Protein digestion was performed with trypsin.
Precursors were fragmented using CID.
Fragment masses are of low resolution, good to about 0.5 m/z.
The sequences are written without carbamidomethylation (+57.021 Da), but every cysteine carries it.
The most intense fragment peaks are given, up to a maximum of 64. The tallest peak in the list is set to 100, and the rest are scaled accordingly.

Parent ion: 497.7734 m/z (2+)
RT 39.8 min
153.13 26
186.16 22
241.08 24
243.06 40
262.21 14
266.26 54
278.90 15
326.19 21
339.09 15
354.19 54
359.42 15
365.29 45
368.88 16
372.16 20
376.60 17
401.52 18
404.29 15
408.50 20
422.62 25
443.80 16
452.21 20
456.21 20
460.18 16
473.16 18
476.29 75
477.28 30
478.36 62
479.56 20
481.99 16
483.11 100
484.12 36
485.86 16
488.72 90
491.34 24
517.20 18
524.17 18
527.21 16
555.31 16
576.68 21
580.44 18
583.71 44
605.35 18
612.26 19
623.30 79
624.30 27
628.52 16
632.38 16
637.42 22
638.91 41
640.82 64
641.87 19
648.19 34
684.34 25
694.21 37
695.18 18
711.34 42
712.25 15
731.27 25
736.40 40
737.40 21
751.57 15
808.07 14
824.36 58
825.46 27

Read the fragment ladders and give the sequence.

The precursor ion (m/z 497.7734, charge 2+) has a neutral mass of 993.532 Da.

y series, read from the C-terminus, beginning at water plus a proton (19.018):
y? 153.13: +134.11 = a stretch that the mass alone does not identify
y? 266.26: +113.13 = L/I
y? 365.29: +99.03 = V
y? 623.30: +258.01 = a mass that would fit E + E
y? 736.40: +113.10 = L/I
MH+ - last y ion: 258.14 = a mass that would fit E + E

Putting the steps together: (258.14 Da)L(258.01 Da)VL(134.11 Da). This is not a full sequence. Read L as L or I.

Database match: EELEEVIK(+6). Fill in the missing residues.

The gap of 258.14 is EE, calculated 258.085.
The gap of 258.01 is EE, calculated 258.085.
The gap of 134.11 is K(+6), calculated 134.115.
The peptide's calculated mass is 993.533 Da.

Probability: 0.98
Labelled peaks:
153.13 → y(1)+
241.08 → b(2)-H2O+
266.26 → y(2)+
354.19 → b(3)-H2O+
365.29 → y(3)+
368.88 → y(6)++
372.16 → b(3)+
488.72 → p-H2O++
605.35 → y(5)-H2O+
612.26 → b(5)-H2O+
623.30 → y(5)+
624.30 → y(5)+ 13C
711.34 → b(6)-H2O+
712.25 → b(6)-H2O+ 13C
736.40 → y(6)+
737.40 → y(6)+ 13C
824.36 → b(7)-H2O+
825.46 → b(7)-H2O+ 13C